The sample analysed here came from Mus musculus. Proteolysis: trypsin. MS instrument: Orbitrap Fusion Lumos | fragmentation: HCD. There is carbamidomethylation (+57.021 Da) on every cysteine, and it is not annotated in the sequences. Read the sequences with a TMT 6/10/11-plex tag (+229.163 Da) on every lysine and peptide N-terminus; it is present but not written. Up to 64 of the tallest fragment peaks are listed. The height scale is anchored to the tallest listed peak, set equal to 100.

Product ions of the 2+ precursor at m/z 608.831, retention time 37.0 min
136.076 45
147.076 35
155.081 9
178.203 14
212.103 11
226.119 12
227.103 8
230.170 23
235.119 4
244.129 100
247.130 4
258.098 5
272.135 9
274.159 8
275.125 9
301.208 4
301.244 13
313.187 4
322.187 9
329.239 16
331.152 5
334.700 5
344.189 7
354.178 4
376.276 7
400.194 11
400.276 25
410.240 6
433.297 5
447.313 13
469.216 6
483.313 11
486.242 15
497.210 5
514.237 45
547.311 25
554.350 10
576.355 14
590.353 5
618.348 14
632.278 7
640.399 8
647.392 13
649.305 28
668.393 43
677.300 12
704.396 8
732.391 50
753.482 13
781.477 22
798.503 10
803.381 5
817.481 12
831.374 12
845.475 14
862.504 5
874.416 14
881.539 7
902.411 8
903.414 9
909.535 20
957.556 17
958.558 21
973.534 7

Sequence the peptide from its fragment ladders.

Precursor (2+) at m/z 608.831: neutral mass 1215.647 Da.

b series from the N-terminal end, starting value H+ (1.007):
b1 329.239: +328.232 = V with the terminal +229.16
b2 400.276: +71.037 = A
b3 547.311: +147.035 = M(+15.99)
b4 618.348: +71.037 = A
b5 732.391: +114.043 = N
b6 845.475: +113.084 = L/I
b7 973.534: +128.059 = Q
Spacing between the final b ion and MH+ minus water: 225.11 = tentatively P + Q, order unknown

Result: VAM(ox)ANLQ<gap 225.11>, incomplete where a mass is shown. Leu and Ile weigh the same, so both are written L.

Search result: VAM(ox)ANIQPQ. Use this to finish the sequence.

PQ accounts for the 225.11 gap (calc. 225.111).
Peptide mass: 1215.648 Da (calculated).

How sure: 0.99
Assignments:
| m/z | ion |
|---|---|
| 147.08 | y1 |
| 226.12 | y2-18 |
| 227.10 | y2-17 |
| 230.17 | tag ion |
| 244.13 | y2 |
| 301.24 | a1 |
| 329.24 | b1 |
| 354.18 | y3-18 |
| 400.28 | b2 |
| 483.31 | b3-64 |
| 547.31 | b3 |
| 554.35 | b4-64 |
| 590.35 | a4 |
| 618.35 | b4 |
| 668.39 | b5-64 |
| 704.40 | a5 |
| 732.39 | b5 |
| 781.48 | b6-64 |
| 817.48 | a6 |
| 845.48 | b6 |
| 909.54 | b7-64 |
| 973.53 | b7 |